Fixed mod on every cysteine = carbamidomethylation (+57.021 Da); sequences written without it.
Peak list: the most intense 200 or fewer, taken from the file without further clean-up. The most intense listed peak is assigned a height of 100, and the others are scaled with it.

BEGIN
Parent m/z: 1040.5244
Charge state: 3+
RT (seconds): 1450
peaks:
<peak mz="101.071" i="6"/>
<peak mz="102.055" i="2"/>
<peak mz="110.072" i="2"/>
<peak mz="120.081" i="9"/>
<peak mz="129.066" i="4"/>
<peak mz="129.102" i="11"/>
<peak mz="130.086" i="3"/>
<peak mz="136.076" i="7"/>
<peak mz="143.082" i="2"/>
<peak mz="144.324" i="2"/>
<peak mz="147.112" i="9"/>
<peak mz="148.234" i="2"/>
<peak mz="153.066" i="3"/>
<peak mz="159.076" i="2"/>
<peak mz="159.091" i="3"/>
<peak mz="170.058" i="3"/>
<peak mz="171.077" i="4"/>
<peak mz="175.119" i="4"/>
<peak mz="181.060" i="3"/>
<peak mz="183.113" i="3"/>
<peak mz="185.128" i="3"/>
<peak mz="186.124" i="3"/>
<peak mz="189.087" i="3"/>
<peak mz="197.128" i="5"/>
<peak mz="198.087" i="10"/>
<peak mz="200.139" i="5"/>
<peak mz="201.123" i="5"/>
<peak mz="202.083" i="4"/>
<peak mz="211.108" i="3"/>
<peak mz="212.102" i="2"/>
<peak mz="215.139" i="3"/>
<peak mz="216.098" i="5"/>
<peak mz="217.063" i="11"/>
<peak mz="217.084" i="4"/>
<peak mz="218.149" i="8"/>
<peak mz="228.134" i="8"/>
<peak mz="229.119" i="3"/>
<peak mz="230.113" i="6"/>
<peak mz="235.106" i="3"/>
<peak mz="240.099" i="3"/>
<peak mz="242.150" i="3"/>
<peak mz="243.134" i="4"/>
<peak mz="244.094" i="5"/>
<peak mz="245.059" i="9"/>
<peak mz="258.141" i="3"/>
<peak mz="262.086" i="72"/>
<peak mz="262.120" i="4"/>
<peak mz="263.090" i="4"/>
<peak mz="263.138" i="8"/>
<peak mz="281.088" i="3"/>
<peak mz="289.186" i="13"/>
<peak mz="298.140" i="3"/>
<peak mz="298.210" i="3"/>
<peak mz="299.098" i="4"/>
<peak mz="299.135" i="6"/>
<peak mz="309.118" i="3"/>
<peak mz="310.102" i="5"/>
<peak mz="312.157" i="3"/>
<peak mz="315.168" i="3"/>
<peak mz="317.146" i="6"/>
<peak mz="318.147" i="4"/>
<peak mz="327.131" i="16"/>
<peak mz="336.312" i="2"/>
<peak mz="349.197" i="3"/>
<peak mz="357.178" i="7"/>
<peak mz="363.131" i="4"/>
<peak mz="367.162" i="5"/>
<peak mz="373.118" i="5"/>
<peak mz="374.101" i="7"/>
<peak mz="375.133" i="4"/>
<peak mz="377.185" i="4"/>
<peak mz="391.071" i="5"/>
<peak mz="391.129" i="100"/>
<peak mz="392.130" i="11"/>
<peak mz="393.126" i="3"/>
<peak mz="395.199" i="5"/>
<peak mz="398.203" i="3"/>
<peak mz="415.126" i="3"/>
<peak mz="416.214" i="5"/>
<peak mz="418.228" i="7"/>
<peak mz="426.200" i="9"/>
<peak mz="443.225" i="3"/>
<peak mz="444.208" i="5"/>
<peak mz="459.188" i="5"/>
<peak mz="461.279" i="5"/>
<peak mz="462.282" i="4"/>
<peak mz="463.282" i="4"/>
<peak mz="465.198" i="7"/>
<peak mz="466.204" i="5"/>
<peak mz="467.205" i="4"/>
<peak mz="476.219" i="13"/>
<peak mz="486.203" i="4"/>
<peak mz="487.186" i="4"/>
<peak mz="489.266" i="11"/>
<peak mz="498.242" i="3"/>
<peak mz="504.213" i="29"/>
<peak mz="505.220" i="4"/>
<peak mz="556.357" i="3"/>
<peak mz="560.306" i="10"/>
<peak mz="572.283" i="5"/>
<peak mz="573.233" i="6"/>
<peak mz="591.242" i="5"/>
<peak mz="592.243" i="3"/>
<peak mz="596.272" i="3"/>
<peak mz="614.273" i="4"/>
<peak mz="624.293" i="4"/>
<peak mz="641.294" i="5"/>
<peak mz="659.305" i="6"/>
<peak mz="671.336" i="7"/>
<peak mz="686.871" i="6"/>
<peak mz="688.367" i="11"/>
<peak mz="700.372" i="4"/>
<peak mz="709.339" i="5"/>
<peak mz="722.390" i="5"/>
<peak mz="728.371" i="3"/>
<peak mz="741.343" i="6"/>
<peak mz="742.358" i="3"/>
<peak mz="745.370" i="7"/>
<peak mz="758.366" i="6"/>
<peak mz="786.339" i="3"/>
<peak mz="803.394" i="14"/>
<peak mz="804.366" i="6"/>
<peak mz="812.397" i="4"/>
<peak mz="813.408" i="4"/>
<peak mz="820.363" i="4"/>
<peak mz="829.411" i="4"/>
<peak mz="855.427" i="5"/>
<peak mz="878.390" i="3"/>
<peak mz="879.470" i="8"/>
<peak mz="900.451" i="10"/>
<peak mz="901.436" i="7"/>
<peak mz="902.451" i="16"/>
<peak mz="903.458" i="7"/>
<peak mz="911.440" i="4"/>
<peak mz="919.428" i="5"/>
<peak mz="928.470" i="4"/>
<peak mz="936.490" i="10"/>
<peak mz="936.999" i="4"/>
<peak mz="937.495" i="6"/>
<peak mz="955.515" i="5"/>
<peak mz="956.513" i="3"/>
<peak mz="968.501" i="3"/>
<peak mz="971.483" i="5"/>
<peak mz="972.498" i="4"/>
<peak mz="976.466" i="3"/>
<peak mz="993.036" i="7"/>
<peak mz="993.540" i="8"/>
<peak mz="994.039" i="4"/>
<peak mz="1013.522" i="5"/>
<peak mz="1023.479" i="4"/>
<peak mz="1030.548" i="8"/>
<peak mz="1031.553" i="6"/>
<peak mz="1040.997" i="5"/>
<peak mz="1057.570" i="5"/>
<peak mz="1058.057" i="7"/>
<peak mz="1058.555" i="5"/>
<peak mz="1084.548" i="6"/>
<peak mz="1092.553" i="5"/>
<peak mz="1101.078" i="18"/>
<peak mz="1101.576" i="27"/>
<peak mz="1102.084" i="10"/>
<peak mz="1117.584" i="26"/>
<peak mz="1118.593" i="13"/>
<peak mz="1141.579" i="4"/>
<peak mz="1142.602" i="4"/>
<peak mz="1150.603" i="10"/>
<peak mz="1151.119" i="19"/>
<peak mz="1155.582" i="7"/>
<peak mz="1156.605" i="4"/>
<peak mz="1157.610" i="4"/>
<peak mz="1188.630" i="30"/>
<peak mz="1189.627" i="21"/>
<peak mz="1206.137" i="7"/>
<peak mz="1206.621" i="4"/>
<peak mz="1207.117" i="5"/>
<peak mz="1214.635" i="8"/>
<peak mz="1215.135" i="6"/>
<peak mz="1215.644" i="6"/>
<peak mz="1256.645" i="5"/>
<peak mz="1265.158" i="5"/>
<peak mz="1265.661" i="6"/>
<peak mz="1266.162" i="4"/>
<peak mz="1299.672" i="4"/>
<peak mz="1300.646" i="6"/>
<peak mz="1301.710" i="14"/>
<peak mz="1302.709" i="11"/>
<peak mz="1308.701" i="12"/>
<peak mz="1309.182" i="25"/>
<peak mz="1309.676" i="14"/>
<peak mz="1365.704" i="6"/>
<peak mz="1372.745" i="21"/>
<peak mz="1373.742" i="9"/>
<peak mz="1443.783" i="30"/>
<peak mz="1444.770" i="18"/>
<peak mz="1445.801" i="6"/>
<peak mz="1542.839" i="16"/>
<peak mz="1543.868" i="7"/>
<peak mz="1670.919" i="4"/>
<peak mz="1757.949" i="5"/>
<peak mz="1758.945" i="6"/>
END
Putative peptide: M[Oxidation]NEISTQVSELNSQVAALASKVDQAAEAAK - almost certain
Modifications: oxidation on M1 | Elemental formula: C129H219N37O50S | Explained intensity: 66% | Bond coverage: 28 of 29 | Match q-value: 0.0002 | Protein: Major outer membrane lipoprotein Lpp (lpp, Q9KNA6) | Position in protein: 68-97 | Protein's organism: Vibrio cholerae | Neutral mass: 3118.551 Da | Order not fixed by the main ion series: M1-N2
Labelled peaks: 147.112 y1+ | 218.149 y2+ | 289.186 y3+ | 418.228 y4+ | 489.266 y5+ | 560.306 y6+ | 688.367 y7+ | 803.394 y8+ | 902.451 y9+ | 1030.548 y10+ | 1117.584 y11+ | 1188.630 y12+ | 1301.710 y13+ | 1372.745 y14+ | 686.871 y14++ | 1443.783 y15+ | 722.390 y15++ | 1542.839 y16+ | 1670.919 y17+ | 1757.949 y18+ | 879.470 y18++ | 936.490 y19++ | 993.036 y20++ | 1057.570 y21++ | 1101.078 y22++ | 1150.603 y23++ | 1214.635 y24++ | 1265.158 y25++ | 1308.701 y26++ | 262.086 b2+ | 391.129 b3+ | 504.213 b4+ | 591.242 b5+ | 820.363 b7+ | 919.428 b8+ | 129.102 y1-H2O+ | 130.086 y1-NH3+ | 200.139 y2-H2O+ | 201.123 y2-NH3+ | 671.336 y7-NH3+ | 443.225 y9-NH3++ | 1013.522 y10-NH3+ | 1092.553 y22-NH3++ | 1141.579 y23-H2O++ | 1206.137 y24-NH3++ | 1256.645 y25-NH3++ | 1299.672 y26-H2O++ | 198.087 b2-CH4SO+ | 245.059 b2-NH3+ | 327.131 b3-CH4SO+ | 373.118 b3-H2O+ | 374.101 b3-NH3+ | 486.203 b4-H2O+ | 487.186 b4-NH3+ | 573.233 b5-H2O+ | 363.131 a3+ | 476.219 a4+ | 143.082 int(AA) | 159.076 int(AS) | 171.077 int(ST-H2O) | 185.128 int(AL) | 189.087 int(ST) | 202.083 int(NS) | 212.102 int(TQ-H2O) | 215.139 int(EI-CO) | 216.098 int(SQ) | 217.084 int(SE) | 228.134 int(QV) | 230.113 int(TQ) | 242.150 int(VAA) | 243.134 int(EI) | 244.094 int(NE) | 299.135 int(STQ-H2O) | 315.168 int(QVS) | 317.146 int(STQ) | 357.178 int(NEI) | 416.214 int(STQV) | 444.208 int(NEIS) | 101.071 Imm-Q | 102.055 Imm-E | 263.090 b2+ iso1 | 392.130 b3+ iso1 | 505.220 b4+ iso1 | 592.243 b5+ iso1 | 903.458 y9+ iso1 | 936.999 y19++ iso1 | 937.495 y19++ iso2 | 993.540 y20++ iso1 | 994.039 y20++ iso2 | 1031.553 y10+ iso1 | 1101.576 y22++ iso1 | 1102.084 y22++ iso2 | 1118.593 y11+ iso1 | 1189.627 y12+ iso1 | 1215.135 y24++ iso1 | 1215.644 y24++ iso2 | 1265.661 y25++ iso1 | 1266.162 y25++ iso2 | 1302.709 y13+ iso1 | 1373.742 y14+ iso1 | 1758.945 y18+ iso1

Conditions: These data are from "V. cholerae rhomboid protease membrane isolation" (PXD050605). Species sampled: Vibrio cholerae O1 biovar El Tor str. N16961. Cells lysed by French Press, membranes pelleted by ultracentrifugation, SDS-PAGE gel cut into 10 bands, in-gel trypsin digestion, nanoLC-MS/MS on Orbitrap Fusion Lumos, data-dependent acquisition. Recorded for this sample: strain: N16961; material: membrane fraction; fraction: gel band 10. Proteolysis: trypsin. Measured on Orbitrap Fusion Lumos.